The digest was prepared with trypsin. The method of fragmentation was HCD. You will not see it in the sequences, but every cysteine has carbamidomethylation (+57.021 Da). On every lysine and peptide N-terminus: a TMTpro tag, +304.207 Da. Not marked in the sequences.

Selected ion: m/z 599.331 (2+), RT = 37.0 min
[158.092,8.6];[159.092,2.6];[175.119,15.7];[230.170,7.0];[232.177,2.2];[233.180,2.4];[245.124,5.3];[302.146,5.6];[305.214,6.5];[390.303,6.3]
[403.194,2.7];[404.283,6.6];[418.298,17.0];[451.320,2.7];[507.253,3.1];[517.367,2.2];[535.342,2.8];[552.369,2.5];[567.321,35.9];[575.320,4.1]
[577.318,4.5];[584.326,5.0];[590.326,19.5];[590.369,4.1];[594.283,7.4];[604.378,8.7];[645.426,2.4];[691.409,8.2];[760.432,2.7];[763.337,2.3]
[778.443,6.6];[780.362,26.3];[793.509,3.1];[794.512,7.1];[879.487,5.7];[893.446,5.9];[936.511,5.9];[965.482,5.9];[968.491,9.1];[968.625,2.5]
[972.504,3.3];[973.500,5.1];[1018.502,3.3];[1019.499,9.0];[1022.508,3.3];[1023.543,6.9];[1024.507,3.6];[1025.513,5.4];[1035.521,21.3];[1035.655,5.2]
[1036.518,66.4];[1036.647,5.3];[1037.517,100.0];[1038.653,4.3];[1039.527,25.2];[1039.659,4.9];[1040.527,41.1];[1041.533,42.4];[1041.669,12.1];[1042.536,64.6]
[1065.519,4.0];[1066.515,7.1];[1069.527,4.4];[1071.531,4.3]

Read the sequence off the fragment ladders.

The precursor has m/z 599.331 and charge 2+, which gives a neutral mass of 1196.647 Da.

From the C-terminus, the y series, with water plus one proton (19.018) as its origin:
y1 175.119: +156.101 = R
y? 507.253: +332.134 = a gap, left open
y? 594.283: +87.030 = S
y? 780.362: +186.079 = W
Remaining mass between the last y ion and MH+: 417.29 = L/I with the terminal +304.21

b series, N-terminal residue first, counted from a proton (1.007):
b1 418.298: +417.291 = L/I with the terminal +304.21
b2 604.378: +186.080 = W
b3 691.409: +87.031 = S
b4 778.443: +87.034 = S
b5 879.487: +101.044 = T
b6 936.511: +57.024 = G
b7 1023.543: +87.032 = S
Remaining mass between the last b ion and MH+ - H2O: 156.10 = R

The sequence assigned to this spectrum is LWSSTGSR, and its computed mass is 1196.647 Da. The mass differences alone cannot distinguish L from I.

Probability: 99%
Ions assigned: y1-NH3 = 158.092, imm(W) = 159.092, y1 = 175.119, y2-NH3 = 245.124, y3-NH3 = 302.146, intact tag = 305.214, a1 = 390.303, y4-NH3 = 403.194, b1 = 418.298, y5 = 507.253, p-H2O^2 = 590.326, y6 = 594.283, b2 = 604.378, b3 = 691.409, b4-H2O = 760.432, y7-NH3 = 763.337, b4 = 778.443, y7 = 780.362, b5 = 879.487, b6 = 936.511, b7 = 1023.543